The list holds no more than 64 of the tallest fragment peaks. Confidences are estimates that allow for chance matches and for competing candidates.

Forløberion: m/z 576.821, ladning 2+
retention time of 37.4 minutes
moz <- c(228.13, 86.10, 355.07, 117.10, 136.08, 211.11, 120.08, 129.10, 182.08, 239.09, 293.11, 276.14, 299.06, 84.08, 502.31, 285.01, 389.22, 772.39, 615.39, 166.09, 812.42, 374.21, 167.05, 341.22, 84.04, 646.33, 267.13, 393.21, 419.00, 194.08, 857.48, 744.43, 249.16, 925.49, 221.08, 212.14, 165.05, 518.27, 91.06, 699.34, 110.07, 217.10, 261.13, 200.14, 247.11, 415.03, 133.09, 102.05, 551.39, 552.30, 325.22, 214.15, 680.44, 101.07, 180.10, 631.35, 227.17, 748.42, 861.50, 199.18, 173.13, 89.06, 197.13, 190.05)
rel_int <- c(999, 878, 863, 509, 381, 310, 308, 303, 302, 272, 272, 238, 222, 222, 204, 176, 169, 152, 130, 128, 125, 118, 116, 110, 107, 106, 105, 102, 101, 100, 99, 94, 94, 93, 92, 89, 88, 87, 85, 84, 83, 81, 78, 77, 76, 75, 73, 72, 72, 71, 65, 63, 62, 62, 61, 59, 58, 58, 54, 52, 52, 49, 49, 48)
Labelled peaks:
- y1 +Y, 182.08
- y4 +KIE, 552.30
- y5 +M[Oxidation], 699.34
- y6 +L, 812.42
- y7 +I, 925.49
- b2 +VQ, 228.13
- b3 +I, 341.22
- y2-18, 293.11
- y6-64, 748.42
- y7-64, 861.50
- b2-17, 211.11
- a2, 200.14
- internal ILM[Oxidation], 374.21
- internal LM[Oxidation]K, 389.22
- internal ILM[Oxidation]K, 502.31
- imm(E-18), 84.04
- imm(K-17), 84.08
- imm(L/I), 86.10
- imm(Q), 101.07
- imm(E), 102.05
- imm(Y), 136.08
Top hit: VQILM[Oxidation]KIEY (high, 99%)
Formula: C53H89N11O15S; Theoretical neutral mass: 1151.6260 Da; Observed mass: 1151.627 Da; Order not shown by the fragments: V1-Q2, K6-E8

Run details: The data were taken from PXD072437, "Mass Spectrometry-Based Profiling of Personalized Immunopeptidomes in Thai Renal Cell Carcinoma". The material is from Homo sapiens. Sample details: material: kidney tumour tissue; clinical group: renal cell carcinoma; extract: HLA class I immunopeptides (W6/32 immunoprecipitation); fraction: 6. These are peptides measured without any protease digest. The instrument was Q Exactive HF.